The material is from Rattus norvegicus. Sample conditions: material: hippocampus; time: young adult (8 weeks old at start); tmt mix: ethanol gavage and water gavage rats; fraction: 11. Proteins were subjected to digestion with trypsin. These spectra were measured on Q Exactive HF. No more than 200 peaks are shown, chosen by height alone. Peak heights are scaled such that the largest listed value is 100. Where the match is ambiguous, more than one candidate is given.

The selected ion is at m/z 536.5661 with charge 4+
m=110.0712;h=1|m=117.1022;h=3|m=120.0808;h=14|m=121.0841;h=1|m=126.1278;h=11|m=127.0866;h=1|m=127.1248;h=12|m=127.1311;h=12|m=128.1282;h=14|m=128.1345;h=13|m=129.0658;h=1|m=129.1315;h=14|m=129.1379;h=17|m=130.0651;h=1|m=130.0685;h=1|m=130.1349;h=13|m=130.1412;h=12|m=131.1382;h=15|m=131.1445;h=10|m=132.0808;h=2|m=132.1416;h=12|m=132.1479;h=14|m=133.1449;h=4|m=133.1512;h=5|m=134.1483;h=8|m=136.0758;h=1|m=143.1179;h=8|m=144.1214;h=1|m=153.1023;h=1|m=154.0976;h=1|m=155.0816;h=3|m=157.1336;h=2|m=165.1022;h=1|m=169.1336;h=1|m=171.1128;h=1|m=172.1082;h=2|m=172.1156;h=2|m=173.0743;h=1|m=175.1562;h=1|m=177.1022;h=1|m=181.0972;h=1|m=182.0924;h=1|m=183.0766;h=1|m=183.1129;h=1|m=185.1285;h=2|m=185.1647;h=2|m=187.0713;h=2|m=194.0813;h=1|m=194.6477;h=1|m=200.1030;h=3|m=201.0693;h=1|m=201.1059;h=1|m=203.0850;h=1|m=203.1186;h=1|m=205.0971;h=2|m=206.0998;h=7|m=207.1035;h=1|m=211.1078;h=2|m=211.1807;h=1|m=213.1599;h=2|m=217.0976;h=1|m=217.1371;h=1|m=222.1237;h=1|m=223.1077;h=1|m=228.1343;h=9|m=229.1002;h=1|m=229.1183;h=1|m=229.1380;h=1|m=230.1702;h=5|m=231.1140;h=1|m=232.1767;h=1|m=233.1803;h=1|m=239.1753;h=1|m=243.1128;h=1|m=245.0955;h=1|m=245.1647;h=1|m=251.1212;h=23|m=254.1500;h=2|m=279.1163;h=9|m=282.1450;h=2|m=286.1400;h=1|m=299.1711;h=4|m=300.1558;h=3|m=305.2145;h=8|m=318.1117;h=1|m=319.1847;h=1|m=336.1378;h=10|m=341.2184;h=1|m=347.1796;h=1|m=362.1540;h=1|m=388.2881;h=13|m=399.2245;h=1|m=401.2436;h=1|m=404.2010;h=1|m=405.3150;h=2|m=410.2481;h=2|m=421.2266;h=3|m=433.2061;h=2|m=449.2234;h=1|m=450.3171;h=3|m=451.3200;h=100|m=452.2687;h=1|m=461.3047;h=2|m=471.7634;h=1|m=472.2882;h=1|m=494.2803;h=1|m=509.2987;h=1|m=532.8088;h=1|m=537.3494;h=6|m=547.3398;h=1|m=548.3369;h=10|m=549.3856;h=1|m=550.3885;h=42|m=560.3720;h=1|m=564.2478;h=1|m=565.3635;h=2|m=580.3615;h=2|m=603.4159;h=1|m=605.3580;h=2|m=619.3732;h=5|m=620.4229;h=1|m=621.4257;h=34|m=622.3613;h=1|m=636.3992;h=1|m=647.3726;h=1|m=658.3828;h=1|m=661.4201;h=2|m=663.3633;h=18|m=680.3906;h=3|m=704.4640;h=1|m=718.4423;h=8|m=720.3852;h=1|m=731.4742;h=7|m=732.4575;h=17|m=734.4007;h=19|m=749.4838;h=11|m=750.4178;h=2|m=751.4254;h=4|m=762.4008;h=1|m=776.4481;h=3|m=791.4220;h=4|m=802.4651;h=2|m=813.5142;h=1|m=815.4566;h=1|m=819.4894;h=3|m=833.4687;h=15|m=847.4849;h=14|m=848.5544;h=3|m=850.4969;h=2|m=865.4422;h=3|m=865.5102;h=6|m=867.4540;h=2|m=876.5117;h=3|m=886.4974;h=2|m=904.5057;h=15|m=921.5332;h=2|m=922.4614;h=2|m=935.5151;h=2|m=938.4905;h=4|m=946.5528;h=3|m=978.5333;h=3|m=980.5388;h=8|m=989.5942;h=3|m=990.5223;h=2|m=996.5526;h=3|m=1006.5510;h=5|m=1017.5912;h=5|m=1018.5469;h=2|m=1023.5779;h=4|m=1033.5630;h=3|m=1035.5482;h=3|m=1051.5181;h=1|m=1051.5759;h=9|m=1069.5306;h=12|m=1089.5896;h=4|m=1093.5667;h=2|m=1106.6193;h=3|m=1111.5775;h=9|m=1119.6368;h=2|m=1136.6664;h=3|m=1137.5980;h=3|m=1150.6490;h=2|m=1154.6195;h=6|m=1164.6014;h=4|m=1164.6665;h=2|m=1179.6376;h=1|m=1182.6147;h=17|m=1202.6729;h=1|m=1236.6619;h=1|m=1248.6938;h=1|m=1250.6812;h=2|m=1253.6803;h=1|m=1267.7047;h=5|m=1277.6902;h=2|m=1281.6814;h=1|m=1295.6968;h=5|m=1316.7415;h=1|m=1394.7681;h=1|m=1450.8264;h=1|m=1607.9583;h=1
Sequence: MFGIDK[+304.2071]DAIVQAVK[+304.2071]
Confidence: near certain
Alternatives: none
Precursor error: -0.7 ppm
Bonds covered: 12 of 13
Organism: Rattus norvegicus
Neutral mass: 2142.235 Da
Order taken from the database: M1-F2
Labelled peaks:
451.3200	y1
550.3885	y2
621.4257	y3
749.4838	y4
848.5544	y5
279.1163	b2
336.1378	b3
449.2234	b4
564.2478	b5
996.5526	b6
1111.5775	b7
1182.6147	b8
1295.6968	b9
1394.7681	b10
603.4159	y3-H2O
731.4742	y4-H2O
732.4575	y4-NH3
978.5333	b6-H2O
1093.5667	b7-H2O
1164.6014	b8-H2O
1277.6902	b9-H2O
251.1212	a2
421.2266	a4
1154.6195	a8
1267.7047	a9
143.1179	internal-GI-CO
157.1336	internal-AI-CO
171.1128	internal-GI
172.1082	internal-QA-CO
177.1022	internal-FG-CO
185.1285	internal-AI
185.1647	internal-IV-CO
187.0713	internal-DA
200.1030	internal-QA
205.0971	internal-FG
213.1599	internal-IV
228.1343	internal-VQ
229.1183	internal-ID
286.1400	internal-GID
299.1711	internal-VQA
300.1558	internal-DAI
341.2184	internal-IVQ
399.2245	internal-DAIV
433.2061	internal-FGID
548.3369	internal-DK[+304.2071]
619.3732	internal-K[+304.2071]DA
661.4201	internal-IDK[+304.2071]
663.3633	internal-DK[+304.2071]D
718.4423	internal-GIDK[+304.2071]
734.4007	internal-DK[+304.2071]DA
776.4481	internal-IDK[+304.2071]D
120.0808	immonium F
305.2145	tag ion
126.1278	reporter
127.1248	reporter
127.1311	reporter
128.1282	reporter
128.1345	reporter
129.1315	reporter
129.1379	reporter
130.1349	reporter
130.1412	reporter
131.1382	reporter
131.1445	reporter
132.1416	reporter
132.1479	reporter
133.1449	reporter
133.1512	reporter
134.1483	reporter
121.0841	immonium F isotope
144.1214	internal-GI-CO isotope
201.1059	internal-QA isotope
229.1380	internal-VQ isotope